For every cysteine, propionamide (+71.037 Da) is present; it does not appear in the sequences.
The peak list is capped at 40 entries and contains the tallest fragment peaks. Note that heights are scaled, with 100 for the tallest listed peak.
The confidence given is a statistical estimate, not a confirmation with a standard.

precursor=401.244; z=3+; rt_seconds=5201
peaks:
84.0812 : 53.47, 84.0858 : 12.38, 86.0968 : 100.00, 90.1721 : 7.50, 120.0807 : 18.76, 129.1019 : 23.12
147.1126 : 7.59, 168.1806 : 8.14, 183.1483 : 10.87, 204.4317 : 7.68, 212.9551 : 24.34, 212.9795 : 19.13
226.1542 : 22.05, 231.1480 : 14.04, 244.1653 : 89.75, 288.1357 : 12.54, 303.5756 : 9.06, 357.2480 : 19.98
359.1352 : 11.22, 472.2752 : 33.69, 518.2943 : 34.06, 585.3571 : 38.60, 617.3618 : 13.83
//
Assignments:
- y(1) +K, 147.1126
- y(2) +P, 244.1653
- y(3) +L, 357.2480
- y(4) +D, 472.2752
- y(5) +L, 585.3571
- b(4), 518.2943
- b(5) +V, 617.3618
- y(1)-H2O, 129.1019
- y(2)-H2O, 226.1542
- imm. K-NH3, 84.0812
- imm. L/I, 86.0968
- imm. F, 120.0807
Assignment: KIEFVLDLPK
Match probability: 99%
Runners-up: -
Theoretical neutral mass: 1200.7118 Da
Share of listed intensity explained: 77%
Backbone bonds with an ion: 6 of 9
From protein: medium-chain acyl-CoA ligase (ACSM2A, A7MBE6)
Species: Bos taurus
Neutral mass: 1200.710 Da
Order not shown by the fragments: K1-F4

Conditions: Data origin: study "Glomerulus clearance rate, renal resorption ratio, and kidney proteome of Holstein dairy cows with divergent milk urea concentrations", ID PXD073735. organism=Bos taurus. Experimental condition: strain: German Holstein; material: kidney cortex and medulla; medium: total mixed ration, 15% crude protein. Cleaved with trypsin. Data were collected on Q Exactive HF.